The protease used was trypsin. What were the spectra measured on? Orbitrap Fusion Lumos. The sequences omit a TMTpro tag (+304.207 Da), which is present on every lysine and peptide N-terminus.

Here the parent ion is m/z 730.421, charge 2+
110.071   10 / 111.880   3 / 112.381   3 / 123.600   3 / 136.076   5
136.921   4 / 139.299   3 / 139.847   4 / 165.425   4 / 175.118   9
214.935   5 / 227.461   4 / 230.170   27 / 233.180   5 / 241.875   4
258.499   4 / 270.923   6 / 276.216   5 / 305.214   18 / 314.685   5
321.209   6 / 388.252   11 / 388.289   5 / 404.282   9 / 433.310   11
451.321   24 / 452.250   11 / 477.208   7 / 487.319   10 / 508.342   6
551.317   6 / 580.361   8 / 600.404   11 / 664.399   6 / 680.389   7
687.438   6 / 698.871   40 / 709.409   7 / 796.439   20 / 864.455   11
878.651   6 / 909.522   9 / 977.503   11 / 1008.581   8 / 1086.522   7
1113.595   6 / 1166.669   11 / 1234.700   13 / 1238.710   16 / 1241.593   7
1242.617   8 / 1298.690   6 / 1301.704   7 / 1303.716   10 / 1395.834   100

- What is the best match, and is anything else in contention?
  M(+15.99)VISEEK (99%)

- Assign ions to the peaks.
  451.321 → y(1)
580.361 → y(2)
709.409 → y(3)
796.439 → y(4)
909.522 → y(5)
1008.581 → y(6)
452.250 → b(1)
551.317 → b(2)
664.399 → b(3)
433.310 → y(1)-H2O
487.319 → b(2)-CH4SO
600.404 → b(3)-CH4SO
687.438 → b(4)-CH4SO
305.214 → whole tag

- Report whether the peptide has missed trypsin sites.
  No.

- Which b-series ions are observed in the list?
  b1, b2 and b3.

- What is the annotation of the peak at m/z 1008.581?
  m/z 1008.581 is labelled y(6), which refers to the last 6 residues (VISEEK), charge 1+.